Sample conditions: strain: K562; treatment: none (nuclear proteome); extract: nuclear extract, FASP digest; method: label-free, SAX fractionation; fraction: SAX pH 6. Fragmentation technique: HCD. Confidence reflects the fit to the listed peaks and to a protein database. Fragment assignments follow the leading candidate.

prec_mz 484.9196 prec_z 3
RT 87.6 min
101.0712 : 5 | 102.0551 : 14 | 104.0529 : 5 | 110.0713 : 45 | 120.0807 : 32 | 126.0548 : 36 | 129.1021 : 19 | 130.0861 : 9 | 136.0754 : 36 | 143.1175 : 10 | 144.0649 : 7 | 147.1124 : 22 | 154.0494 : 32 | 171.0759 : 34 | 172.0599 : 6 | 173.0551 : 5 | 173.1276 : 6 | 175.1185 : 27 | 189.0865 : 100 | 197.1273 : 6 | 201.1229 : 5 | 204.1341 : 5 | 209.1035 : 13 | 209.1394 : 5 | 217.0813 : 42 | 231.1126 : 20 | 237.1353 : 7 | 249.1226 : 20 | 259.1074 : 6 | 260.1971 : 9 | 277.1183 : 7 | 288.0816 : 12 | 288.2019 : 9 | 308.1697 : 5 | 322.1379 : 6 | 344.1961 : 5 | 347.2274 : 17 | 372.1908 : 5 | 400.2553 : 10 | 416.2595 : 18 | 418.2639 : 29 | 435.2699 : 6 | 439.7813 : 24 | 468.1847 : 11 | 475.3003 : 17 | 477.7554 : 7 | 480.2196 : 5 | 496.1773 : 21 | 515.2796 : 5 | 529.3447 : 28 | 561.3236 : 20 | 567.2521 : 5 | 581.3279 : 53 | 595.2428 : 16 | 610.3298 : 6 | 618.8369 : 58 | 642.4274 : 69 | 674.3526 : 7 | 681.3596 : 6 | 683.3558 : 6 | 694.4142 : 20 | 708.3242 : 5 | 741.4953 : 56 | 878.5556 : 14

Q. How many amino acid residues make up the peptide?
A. Its length is 13 residues.

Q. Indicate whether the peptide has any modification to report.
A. None.

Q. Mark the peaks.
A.
175.1185 → y1
288.2019 → y2
416.2595 → y3
529.3447 → y4
642.4274 → y5
741.4953 → y6
878.5556 → y7
439.7813 → y7^2+
475.3003 → y8^2+
561.3236 → y10^2+
618.8369 → y11^2+
683.3558 → y12^2+
217.0813 → b2
674.3526 → y12-H2O^2+
189.0865 → a2
173.0551 → internal DG
209.1035 → internal AH
209.1394 → internal HV-CO
237.1353 → internal HV
288.0816 → internal DGD
308.1697 → internal AHV
101.0712 → immonium Q
102.0551 → immonium E
110.0713 → immonium H

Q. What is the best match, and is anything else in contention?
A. SEDGDAHVLLQLR
Confidence: 99%

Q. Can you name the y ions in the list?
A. y1, y2, y3, y4, y5, y6, y7, y8, y10, y11 and y12.